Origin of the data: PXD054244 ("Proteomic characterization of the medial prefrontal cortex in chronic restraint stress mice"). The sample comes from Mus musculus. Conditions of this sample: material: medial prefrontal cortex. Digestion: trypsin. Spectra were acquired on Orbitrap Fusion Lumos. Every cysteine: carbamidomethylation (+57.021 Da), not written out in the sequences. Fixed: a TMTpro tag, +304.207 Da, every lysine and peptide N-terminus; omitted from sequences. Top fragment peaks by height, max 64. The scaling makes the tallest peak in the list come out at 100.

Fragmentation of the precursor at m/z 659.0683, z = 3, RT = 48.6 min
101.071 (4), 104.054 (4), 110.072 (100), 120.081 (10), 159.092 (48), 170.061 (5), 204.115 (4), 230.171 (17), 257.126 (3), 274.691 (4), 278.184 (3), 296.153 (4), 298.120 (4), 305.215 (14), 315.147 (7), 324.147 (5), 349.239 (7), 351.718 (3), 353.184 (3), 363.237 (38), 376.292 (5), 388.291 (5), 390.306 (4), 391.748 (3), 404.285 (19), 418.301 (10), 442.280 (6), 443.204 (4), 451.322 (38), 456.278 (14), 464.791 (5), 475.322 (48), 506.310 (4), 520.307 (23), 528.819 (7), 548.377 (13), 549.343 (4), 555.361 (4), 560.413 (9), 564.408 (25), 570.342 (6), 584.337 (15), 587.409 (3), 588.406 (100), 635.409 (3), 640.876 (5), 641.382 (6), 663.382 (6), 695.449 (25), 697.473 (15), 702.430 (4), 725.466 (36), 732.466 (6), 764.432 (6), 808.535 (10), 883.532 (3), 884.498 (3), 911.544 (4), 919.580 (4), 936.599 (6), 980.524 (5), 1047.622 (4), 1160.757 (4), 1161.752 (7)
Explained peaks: 451.322 [y1] | 564.408 [y2] | 695.449 [y3] | 808.535 [y4] | 936.599 [y5] | 404.285 [b1] | 475.322 [b2] | 588.406 [b3] | 725.466 [b4] | 363.237 [b4++] | 911.544 [b5] | 456.278 [b5++] | 520.307 [b6++] | 584.337 [b7++] | 640.876 [b8++] | 1047.622 [y6-NH3] | 376.292 [a1] | 560.413 [a3] | 697.473 [a4] | 257.126 [int. QQ] | 296.153 [int. HW-CO] | 315.147 [int. WQ] | 324.147 [int. HW] | 443.204 [int. WQQ] | 101.071 [imm. Q] | 104.054 [imm. M] | 110.072 [imm. H] | 159.092 [imm. W] | 305.215 [cleaved tag] | 641.382 [b8++ iso1]
Suggested sequence: VALHWQQLMLK, 99%
Formula: C80[13C]14H153N19[15N]4O20S | Mass error: +4.9 ppm | Source protein: Kalirin (Kalrn, A2CG49) | Protein's organism: Mus musculus | Stretches of unproven order: none